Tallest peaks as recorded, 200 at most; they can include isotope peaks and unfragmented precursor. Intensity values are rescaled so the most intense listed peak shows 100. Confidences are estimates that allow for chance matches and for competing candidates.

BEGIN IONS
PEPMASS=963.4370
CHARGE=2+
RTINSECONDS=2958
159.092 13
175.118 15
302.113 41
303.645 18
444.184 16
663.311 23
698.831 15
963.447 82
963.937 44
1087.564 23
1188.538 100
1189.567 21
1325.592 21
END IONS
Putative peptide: DWLDAHGYDDTLSYVR, probability 0.90
PTMs: none; Chemical formula: C86H120N22O29; Calculated monoisotopic mass: 1924.8592 Da; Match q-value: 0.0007; From protein: FO synthase (fbiC, A0A9R0P3F5); Protein positions: 140-155; Species: Amycolatopsis mediterranei; Neutral mass: 1924.859 Da; Stretches of unproven order: D1-W2, L3-D4, G7-V15
Ions assigned:
y10: 1188.538
b2: 302.113
y11++: 663.311
y11: 1325.592
y12++: 698.831
y1: 175.118
Imm-W: 159.092

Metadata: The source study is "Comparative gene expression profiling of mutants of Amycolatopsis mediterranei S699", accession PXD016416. The sample under study is from Amycolatopsis mediterranei S699. The sample: material: cells. The peptides come from proteins digested with trypsin. The instrument used was Q Exactive.